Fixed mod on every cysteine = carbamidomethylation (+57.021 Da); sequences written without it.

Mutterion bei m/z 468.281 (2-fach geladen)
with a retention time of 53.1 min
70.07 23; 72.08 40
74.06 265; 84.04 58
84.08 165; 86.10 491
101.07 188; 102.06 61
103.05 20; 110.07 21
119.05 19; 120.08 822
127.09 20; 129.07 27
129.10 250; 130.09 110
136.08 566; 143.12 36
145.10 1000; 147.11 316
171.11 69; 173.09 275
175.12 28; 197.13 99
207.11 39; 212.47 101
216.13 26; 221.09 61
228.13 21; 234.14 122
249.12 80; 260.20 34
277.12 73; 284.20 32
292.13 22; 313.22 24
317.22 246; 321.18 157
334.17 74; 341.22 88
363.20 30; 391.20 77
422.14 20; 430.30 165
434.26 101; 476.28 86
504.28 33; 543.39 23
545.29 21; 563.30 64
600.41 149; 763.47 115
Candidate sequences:
1) TAYGIIGIK, probability 99%
Modifications: none | Molecular formula: C44H74N10O12 | Intensity explained: 65% | Backbone bonds with an ion: 7 of 8 | Precursor neutral mass: 934.547 Da | Residues whose order the peaks leave open: T1-A2
Ion assignments: {"a1": 74.06, "immonium K-NH3": 84.08, "immonium L/I": 86.10, "y1-H2O": 129.10, "y1-NH3": 130.09, "immonium Y": 136.08, "GI-CO internal": 143.12, "a2": 145.10, "y1": 147.11, "GI internal": 171.11, "b2": 173.09, "YG internal": 221.09, "y2": 260.20, "GII internal": 284.20, "AYG internal": 292.13, "y3": 317.22, "YGI internal": 334.17, "GIIG internal": 341.22, "y4": 430.30, "y5": 543.39, "y6": 600.41, "y7": 763.47}

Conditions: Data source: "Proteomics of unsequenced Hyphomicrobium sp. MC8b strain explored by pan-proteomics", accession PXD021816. The sample originates from Hyphomicrobium sp. MC8b. Sample conditions: strain: MC8b; material: cells; medium: mineral minimal medium; time: exponential phase; genome: PRJEB40967. Enzymatic digestion was performed using trypsin. Measurements were performed with Q Exactive HF as the instrument.